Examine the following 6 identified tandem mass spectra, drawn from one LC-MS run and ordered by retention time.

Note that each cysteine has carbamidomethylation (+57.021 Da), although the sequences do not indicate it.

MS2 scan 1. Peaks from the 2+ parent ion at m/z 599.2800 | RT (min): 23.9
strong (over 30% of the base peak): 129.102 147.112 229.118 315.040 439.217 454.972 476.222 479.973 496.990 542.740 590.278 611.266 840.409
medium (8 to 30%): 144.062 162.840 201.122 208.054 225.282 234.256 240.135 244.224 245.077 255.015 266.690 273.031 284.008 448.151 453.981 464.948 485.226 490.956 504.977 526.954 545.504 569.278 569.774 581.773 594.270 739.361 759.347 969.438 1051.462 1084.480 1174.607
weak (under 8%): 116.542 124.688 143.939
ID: LDETKGDYEK
ID confidence: 90%
Formula: C51H80N12O21; Error: -8.9 ppm; Source protein: Annexin A1 (ANXA1, P04083)
Peak assignments: 129.10 = y1-H2O, 147.11 = y1, 201.12 = a2, 229.12 = b2, 245.08 = int(DE), 439.22 = y3, 476.22 = y8-H2O²⁺, 485.23 = y8²⁺, 542.74 = y9²⁺, 590.28 = prec-H2O²⁺, 611.27 = y5, 739.36 = y6, 759.35 = b7, 840.41 = y7, 969.44 = y8, 1051.46 = b9, 1084.48 = y9

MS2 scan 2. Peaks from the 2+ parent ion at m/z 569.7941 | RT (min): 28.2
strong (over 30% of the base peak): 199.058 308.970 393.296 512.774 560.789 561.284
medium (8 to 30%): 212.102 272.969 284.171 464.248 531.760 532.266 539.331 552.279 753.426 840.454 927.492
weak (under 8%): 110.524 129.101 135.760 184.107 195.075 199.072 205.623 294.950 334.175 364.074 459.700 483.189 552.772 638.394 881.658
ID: NPSSDVAALHK
ID confidence: 99%
Formula: C48H79N15O17; Error: -3.7 ppm; Source protein: Annexin A1 (ANXA1, P04083)
Peak assignments: 129.10 = y1-H2O, 184.11 = a2, 195.08 = b2-NH3, 212.10 = b2, 284.17 = y2, 464.25 = y9²⁺, 483.19 = b5-H2O, 512.77 = y10²⁺, 539.33 = y5, 560.79 = prec-H2O²⁺, 561.28 = prec-NH3²⁺, 638.39 = y6, 753.43 = y7, 840.45 = y8, 927.49 = y9

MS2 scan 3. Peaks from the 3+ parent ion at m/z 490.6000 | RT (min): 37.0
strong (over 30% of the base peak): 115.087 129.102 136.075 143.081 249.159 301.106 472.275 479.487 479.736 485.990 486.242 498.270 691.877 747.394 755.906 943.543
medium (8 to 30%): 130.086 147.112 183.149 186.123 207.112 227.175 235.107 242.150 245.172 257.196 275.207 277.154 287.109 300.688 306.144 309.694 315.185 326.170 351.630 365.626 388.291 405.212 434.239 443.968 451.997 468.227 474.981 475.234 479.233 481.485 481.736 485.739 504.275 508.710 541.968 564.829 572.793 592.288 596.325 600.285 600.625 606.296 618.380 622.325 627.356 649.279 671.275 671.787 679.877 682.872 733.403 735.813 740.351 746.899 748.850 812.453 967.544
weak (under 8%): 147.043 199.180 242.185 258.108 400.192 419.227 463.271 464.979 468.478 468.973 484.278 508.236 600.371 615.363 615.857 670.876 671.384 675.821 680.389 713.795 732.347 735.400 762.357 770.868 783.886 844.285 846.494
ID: (pyro)-QETGKPLDETLKK
ID confidence: 99%
Formula: C64H108N16O23; Error: +0.6 ppm; Source protein: Annexin A1 (ANXA1, P04083)
Peak assignments: 129.10 = y1-H2O, 130.09 = y1-NH3, 147.11 = y1, 245.17 = y4²⁺, 257.20 = y2-H2O, 275.21 = y2, 300.69 = y5-H2O²⁺, 309.69 = y5²⁺, 388.29 = y3, 463.27 = y8-H2O²⁺, 472.28 = y8²⁺, 564.83 = y10²⁺, 600.37 = y5-H2O, 618.38 = y5, 670.88 = y12-H2O²⁺, 679.88 = y12²⁺, 733.40 = y6, 846.49 = y7, 943.54 = y8

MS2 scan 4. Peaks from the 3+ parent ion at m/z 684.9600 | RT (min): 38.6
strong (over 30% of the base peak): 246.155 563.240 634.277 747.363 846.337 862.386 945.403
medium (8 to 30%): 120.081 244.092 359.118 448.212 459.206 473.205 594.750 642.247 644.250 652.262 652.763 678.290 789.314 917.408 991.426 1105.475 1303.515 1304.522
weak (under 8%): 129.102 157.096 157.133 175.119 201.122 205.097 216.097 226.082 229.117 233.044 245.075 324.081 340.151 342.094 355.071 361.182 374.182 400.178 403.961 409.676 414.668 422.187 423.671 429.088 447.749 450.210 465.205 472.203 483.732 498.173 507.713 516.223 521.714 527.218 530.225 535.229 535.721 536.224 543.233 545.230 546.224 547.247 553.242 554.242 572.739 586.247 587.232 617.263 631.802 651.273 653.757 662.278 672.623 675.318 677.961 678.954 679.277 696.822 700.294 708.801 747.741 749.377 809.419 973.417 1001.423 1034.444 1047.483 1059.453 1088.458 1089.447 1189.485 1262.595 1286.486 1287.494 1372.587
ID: (ac)-DRSEDFGVNEDLADSDAR
ID confidence: 99%
Formula: C82H125N25O37; Error: -4.2 ppm; Source protein: Annexin A1 (ANXA1, P04083)
Peak assignments: 120.08 = imm. F, 129.10 = int(GV-CO), 157.10 = int(GV), 175.12 = y1, 201.12 = int(DL-CO), 205.10 = int(FG), 216.10 = y4-NH3²⁺, 226.08 = int(NE-H2O), 229.12 = int(DL), 244.09 = int(NE), 245.08 = int(ED), 246.16 = y2, 359.12 = int(NED), 361.18 = y3, 374.18 = y7²⁺, 448.21 = y4, 472.20 = int(NEDL), 530.23 = b4, 545.23 = y5-H2O, 546.22 = y5-NH3, 553.24 = y10²⁺, 563.24 = y5, 617.26 = y6-NH3, 634.28 = y6, 653.76 = b11²⁺, 678.95 = prec-H2O³⁺, 679.28 = prec-NH3³⁺, 747.36 = y7, 862.39 = y8, 973.42 = y9-H2O, 991.43 = y9, 1088.46 = y10-NH3, 1105.48 = y10

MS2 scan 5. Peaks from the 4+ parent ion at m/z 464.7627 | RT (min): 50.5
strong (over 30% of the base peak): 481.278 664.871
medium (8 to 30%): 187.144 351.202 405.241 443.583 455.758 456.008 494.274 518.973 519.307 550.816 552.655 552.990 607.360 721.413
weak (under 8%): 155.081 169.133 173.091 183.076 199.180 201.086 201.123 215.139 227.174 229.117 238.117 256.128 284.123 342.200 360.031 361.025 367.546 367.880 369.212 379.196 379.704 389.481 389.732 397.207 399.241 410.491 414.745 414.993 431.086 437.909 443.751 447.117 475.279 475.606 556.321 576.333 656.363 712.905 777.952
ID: EATIIDILTKRNNAQR
ID confidence: 99%
Formula: C78H138N26O26; Error: -3.2 ppm; Source protein: Annexin A1 (ANXA1, P04083)
Peak assignments: 173.09 = a2, 183.08 = b2-H2O, 187.14 = int(TI-CO), 199.18 = int(II-CO), 201.09 = b2, 201.12 = int(ID-CO), 215.14 = int(TI), 227.17 = int(II), 229.12 = int(ID), 284.12 = b3-H2O, 342.20 = int(IID), 367.55 = y9³⁺, 367.88 = y9³⁺ M+1, 379.70 = y6²⁺, 389.48 = y13⁴⁺, 389.73 = y13⁴⁺ M+1, 397.21 = b4-H2O, 405.24 = y10³⁺, 414.75 = y14⁴⁺, 414.99 = y14⁴⁺ M+1, 443.58 = y11³⁺, 443.75 = y7²⁺, 481.28 = y12³⁺, 494.27 = y8²⁺, 518.97 = y13³⁺, 519.31 = y13³⁺ M+1, 550.82 = y9²⁺, 552.66 = y14³⁺, 552.99 = y14³⁺ M+1, 576.33 = y15³⁺, 607.36 = y10²⁺, 656.36 = y11-NH3²⁺, 664.87 = y11²⁺, 712.91 = y12-NH3²⁺, 721.41 = y12²⁺, 777.95 = y13²⁺

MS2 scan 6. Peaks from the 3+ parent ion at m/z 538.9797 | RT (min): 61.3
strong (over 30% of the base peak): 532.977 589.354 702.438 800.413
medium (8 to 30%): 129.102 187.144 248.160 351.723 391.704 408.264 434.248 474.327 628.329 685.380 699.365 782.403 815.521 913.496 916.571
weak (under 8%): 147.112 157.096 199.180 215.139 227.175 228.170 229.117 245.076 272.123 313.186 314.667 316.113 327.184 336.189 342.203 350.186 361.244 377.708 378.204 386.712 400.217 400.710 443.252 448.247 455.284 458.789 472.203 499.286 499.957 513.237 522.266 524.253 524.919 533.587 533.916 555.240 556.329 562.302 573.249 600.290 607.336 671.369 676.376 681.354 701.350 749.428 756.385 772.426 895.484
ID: VKGVDEATIIDILTK
ID confidence: 99%
Formula: C72H127N17O24; Error: -4.2 ppm; Source protein: Annexin A1 (ANXA1, P04083)
Peak assignments: 129.10 = y1-H2O, 147.11 = y1, 157.10 = int(GV), 187.14 = int(TI-CO), 199.18 = int(II-CO), 215.14 = int(TI), 227.18 = int(II), 228.17 = b2, 229.12 = int(ID), 245.08 = int(DE), 248.16 = y2, 272.12 = int(GVD), 314.67 = b6²⁺, 316.11 = int(DEA), 342.20 = int(IID), 350.19 = b7²⁺, 351.72 = y6²⁺, 361.24 = y3, 391.70 = b8-H2O²⁺, 400.22 = int(KGVD), 400.71 = b8²⁺, 408.26 = y7²⁺, 443.25 = int(TIID), 448.25 = b9-H2O²⁺, 455.28 = int(IIDI), 458.79 = y8²⁺, 474.33 = y4, 499.29 = b5, 532.98 = prec-H2O³⁺, 562.30 = b11-H2O²⁺, 589.35 = y5, 607.34 = y11-H2O²⁺, 628.33 = b6, 671.37 = a7, 681.35 = b7-H2O, 685.38 = y13-H2O²⁺, 699.37 = b7, 702.44 = y6, 749.43 = y14-H2O²⁺, 782.40 = b8-H2O, 800.41 = b8, 815.52 = y7, 895.48 = b9-H2O, 913.50 = b9, 916.57 = y8

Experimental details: Organism: Homo sapiens. For these spectra the fragmentation method was HCD.